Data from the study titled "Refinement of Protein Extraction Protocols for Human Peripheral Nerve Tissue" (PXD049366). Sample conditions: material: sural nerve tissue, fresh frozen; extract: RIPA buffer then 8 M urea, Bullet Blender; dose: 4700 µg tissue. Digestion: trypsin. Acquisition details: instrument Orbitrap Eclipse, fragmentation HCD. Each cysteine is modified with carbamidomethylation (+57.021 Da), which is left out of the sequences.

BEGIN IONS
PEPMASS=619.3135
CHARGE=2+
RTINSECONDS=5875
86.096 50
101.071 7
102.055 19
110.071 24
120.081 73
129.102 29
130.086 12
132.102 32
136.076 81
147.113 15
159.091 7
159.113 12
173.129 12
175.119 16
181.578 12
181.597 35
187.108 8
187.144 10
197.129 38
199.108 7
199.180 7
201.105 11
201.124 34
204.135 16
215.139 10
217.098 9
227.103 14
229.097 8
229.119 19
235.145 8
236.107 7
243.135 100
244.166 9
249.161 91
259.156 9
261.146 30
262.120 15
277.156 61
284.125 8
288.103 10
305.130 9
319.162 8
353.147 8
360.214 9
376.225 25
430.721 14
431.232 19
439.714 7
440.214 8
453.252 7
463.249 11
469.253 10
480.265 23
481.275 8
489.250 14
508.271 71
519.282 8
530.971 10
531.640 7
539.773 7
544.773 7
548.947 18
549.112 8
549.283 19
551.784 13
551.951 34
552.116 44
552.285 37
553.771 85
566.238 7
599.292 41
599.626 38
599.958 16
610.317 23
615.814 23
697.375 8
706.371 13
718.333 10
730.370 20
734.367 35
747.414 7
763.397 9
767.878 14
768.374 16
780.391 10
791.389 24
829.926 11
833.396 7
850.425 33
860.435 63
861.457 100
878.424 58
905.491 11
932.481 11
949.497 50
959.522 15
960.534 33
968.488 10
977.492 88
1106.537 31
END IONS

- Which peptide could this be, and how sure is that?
  RFGFPEGSVEL (99%)

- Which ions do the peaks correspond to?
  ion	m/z
imm. L/I	86.096
imm. E	102.055
imm. F	120.081
y1+	132.102
y2-H2O+	243.135
y2+	261.146
internal-PEG	284.125
y3+	360.214
b8++	439.714
b9++	489.250
b4+	508.271
b10-H2O++	544.773
b10++	553.771
precursor-H2O++	610.317
a6+	706.371
y7+	730.370
b6+	734.367
a7+	763.397
b7+	791.389
a8+	850.425
b8+	878.424
a9+	949.497
b9+	977.492
b10+	1106.537

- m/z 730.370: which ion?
  m/z 730.370 represents y7+, namely the last 7 residues (PEGSVEL), charge 1+.

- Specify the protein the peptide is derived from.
  Small ribosomal subunit protein uS3 (RPS3, P23396), residues 76 to 86.